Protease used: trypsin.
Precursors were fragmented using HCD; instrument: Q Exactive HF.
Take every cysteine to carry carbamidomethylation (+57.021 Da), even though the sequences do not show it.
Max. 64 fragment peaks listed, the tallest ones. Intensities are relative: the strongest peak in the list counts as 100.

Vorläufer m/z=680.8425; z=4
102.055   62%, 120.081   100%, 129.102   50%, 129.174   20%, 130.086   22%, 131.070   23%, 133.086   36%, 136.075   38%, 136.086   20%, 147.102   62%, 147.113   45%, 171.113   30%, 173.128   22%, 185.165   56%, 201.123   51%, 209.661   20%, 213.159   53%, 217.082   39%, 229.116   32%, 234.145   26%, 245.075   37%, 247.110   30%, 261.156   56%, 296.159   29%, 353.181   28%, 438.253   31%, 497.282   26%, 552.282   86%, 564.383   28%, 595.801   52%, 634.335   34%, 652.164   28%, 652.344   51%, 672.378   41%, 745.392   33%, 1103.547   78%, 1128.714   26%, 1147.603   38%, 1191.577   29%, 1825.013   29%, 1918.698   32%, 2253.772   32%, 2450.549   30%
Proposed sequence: QAIGIDFIDESEVLSPADSVHHVNK - 90%
Theoretical neutral mass: 2719.3453 Da | Intensity explained: 44% | Bonds covered: 8 of 24 | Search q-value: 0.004 | Termini: one end was not made by the enzyme
Peak identities: immonium E 102.055, immonium F 120.081, y1-H2O 129.102, y1-NH3 130.086, y1 147.113, y2 261.156, b3-NH3 296.159, b4-NH3 353.181, y4 497.282, y10^2 552.282, y11^2 595.801, y5 634.335, y12^2 652.344, b7 745.392, y10 1103.547